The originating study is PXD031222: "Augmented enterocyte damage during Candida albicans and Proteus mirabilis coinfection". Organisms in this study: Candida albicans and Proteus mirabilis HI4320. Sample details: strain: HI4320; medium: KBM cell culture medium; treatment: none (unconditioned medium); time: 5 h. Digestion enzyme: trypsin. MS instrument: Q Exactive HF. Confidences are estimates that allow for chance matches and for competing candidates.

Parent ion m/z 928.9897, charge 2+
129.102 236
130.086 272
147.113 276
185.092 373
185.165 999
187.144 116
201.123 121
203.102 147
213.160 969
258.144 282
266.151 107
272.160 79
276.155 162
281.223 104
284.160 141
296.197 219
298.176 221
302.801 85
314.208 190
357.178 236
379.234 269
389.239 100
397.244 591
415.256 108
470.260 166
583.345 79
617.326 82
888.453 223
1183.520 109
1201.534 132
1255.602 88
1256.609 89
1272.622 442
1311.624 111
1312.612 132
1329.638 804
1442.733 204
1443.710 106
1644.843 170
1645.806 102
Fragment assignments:
y1	147.11
y2	276.16
y3	389.24
y5	617.33
y7	888.45
y11	1272.62
y12	1329.64
y13	1442.73
b2	213.16
b3	314.21
b4	415.26
y1-H2O	129.10
y1-NH3	130.09
y2-H2O	258.14
y11-NH3	1255.60
y12-H2O	1311.62
y12-NH3	1312.61
b3-H2O	296.20
b4-H2O	397.24
a2	185.17
internal TT-H2O	185.09
internal VT	201.12
internal TT	203.10
internal TLG	272.16
internal NLE	357.18
y11-NH3 isotope	1256.61
Match: IVTTLGPATDRDNNLEK
Probability: 99%
Lower-ranked matches: -
Calculated mass: 1855.9640 Da; Intensity explained: 80%; Bonds covered: 10 of 16; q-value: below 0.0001; Taxon: Proteus mirabilis; Neutral mass: 1855.965 Da; Order not shown by the fragments: I1-V2, P7-D10, R11-D12